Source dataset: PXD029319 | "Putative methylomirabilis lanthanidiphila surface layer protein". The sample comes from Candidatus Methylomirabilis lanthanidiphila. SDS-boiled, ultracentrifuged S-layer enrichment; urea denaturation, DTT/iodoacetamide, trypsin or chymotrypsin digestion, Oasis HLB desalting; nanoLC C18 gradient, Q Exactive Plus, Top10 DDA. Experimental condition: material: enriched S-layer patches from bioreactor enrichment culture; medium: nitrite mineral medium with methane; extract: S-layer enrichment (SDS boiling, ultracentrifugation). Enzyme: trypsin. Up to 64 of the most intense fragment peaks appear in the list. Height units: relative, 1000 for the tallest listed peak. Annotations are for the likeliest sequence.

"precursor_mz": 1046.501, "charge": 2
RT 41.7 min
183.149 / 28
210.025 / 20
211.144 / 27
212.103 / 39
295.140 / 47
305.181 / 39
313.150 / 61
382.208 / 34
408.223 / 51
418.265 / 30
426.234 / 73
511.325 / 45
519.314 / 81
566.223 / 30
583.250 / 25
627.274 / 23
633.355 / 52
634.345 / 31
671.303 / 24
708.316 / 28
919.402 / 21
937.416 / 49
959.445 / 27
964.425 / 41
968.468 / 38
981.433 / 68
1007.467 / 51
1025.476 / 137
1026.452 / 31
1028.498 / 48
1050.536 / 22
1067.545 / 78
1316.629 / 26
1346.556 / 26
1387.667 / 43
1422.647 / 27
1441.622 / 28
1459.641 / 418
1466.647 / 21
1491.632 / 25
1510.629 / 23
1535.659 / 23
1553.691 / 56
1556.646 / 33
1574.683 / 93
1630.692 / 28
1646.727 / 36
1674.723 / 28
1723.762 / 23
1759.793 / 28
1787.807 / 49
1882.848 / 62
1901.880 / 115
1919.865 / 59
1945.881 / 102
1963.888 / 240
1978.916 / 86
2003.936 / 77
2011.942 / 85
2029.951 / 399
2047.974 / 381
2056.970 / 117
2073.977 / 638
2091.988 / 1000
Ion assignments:
- 183.149: a2
- 211.144: b2
- 295.140: int PNT-H2O
- 305.181: y3
- 313.150: int PNT
- 382.208: int NVPA
- 408.223: b4-H2O
- 418.265: y4
- 426.234: b4
- 519.314: y5
- 633.355: y6
- 968.468: b11
- 981.433: y21-NH3++
- 1050.536: b12-NH3
- 1067.545: b12
- 1441.622: b16-H2O
- 1459.641: b16
- 1466.647: y16
- 1535.659: y17-H2O
- 1553.691: y17
- 1556.646: b17-NH3
- 1674.723: b18
- 1787.807: b19
- 1945.881: b21
- 1978.916: y21
- 2091.988: precursor
Best hit: LPNTLSGGGGNVPAADNTLGTK, carrying a calcium ion in place of two protons (+37.947 Da) at an undetermined site
Assignment confidence: highly likely, 90%
Not ruled out: none
Organism: Candidatus Methylomirabilis